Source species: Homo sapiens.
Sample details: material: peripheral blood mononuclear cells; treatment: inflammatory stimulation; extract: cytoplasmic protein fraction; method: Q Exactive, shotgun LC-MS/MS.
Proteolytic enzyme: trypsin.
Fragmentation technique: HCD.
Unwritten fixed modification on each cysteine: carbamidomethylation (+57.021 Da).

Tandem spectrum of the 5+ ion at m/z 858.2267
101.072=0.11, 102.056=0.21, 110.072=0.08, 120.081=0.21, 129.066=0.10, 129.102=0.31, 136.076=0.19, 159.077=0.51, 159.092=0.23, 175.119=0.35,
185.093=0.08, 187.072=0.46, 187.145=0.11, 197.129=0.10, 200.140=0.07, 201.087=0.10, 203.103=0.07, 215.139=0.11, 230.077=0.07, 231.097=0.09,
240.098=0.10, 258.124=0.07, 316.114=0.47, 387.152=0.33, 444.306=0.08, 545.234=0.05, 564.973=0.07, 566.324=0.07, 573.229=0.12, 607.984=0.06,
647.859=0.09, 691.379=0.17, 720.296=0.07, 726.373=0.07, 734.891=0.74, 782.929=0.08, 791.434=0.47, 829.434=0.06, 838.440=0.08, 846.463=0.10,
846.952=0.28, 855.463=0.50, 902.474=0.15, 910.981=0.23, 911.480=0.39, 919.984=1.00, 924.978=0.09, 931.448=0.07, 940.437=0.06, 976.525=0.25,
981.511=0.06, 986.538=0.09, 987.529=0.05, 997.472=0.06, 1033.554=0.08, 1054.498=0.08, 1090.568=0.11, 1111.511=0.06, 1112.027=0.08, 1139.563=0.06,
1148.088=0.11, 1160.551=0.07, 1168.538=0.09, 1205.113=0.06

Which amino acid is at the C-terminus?
The residue is arginine (R).

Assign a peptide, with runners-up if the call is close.
DAEAWFNEKSKELTTEIDNNIEQISSYKSEITELRR - confident

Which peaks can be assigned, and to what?
919.984 = y15(2+) | 734.891 = y12(2+) | 159.077 = a2 | 855.463 = y14(2+) | 791.434 = y13(2+) | 316.114 = b3 | 187.072 = b2 | 911.480 = y15-17(2+) | 175.119 = y1 | 387.152 = b4 | 846.952 = y14-17(2+) | 976.525 = y16(2+) | 910.981 = y15-18(2+) | 159.092 = immonium W | 120.081 = immonium F | 102.056 = immonium E | 136.076 = immonium Y | 691.379 = y11(2+) | 573.229 = b5 | 215.139 = internal LT | 1090.568 = y18(2+) | 1148.088 = y19(2+) | 187.145 = internal LT-28 | 101.072 = immonium Q | 201.087 = internal AE | 197.129 = internal LT-18 | 846.463 = y14-18(2+) | 231.097 = internal TE | 986.538 = y8-17 | 1168.538 = b20(2+) | 647.859 = y10(2+) | 782.929 = y13-17(2+) | 1054.498 = b18(2+) | 185.093 = internal TT-18 | 444.306 = y3 | 1033.554 = y17(2+) | 203.103 = internal TT | 720.296 = b6 | 230.077 = internal DN | 258.124 = internal AW | 566.324 = y9(2+) | 726.373 = y12-17(2+) | 1139.563 = y19-17(2+) | 940.437 = b16(2+) | 1111.511 = b19(2+) | 545.234 = a5

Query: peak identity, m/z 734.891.
m/z 734.891 is labelled y12(2+), which refers to the last 12 residues (SSYKSEITELRR), charge 2+.

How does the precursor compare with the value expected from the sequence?
Expected m/z 858.2269; deviation -0.2 ppm.